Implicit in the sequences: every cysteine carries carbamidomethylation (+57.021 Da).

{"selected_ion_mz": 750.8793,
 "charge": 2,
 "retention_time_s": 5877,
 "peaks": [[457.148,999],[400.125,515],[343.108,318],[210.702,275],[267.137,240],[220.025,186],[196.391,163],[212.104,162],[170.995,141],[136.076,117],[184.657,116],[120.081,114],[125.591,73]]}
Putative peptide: none found

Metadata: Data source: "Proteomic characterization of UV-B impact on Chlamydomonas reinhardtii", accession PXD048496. Derived from Chlamydomonas reinhardtii. The enzyme used for digestion was trypsin. For these measurements the instrument was Q Exactive HF.